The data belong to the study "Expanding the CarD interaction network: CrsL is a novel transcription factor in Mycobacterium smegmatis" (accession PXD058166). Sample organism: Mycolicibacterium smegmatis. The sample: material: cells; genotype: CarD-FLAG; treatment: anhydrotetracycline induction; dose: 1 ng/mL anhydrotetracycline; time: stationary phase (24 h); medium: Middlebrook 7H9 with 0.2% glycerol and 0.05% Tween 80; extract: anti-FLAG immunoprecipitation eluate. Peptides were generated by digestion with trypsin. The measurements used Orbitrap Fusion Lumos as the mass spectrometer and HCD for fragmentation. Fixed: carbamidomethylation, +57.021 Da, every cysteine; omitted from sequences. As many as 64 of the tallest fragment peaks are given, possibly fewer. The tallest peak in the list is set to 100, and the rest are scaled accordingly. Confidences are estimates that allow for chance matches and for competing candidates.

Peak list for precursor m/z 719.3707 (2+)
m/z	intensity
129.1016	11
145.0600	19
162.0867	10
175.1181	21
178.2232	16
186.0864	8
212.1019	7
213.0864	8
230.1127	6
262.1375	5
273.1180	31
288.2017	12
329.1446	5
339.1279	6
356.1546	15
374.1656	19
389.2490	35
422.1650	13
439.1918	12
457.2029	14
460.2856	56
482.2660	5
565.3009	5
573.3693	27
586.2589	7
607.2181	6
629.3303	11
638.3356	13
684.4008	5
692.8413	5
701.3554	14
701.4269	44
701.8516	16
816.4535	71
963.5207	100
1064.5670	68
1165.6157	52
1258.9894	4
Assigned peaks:
y1 +R 175.12
y2 +L 288.20
y3 +T 389.25
y4 +A 460.29
y5 +I 573.37
y6 +Q 701.43
y7 +D 816.45
y8 +F 963.52
y8^2 482.27
y9 +T 1064.57
y10 +T 1165.62
b2 +SG 145.06
b3 +Q 273.12
b4 +T 374.17
y6-NH3 684.40
y11-H2O^2 638.34
b4-H2O 356.15
b5-H2O 457.20
int. GQ 186.09
int. QT-H2O 212.10
int. QT 230.11
What it could be:
1. SGQTTFDQIATLR [almost certain, 99%]
Modifications: none | Error: +0.6 ppm | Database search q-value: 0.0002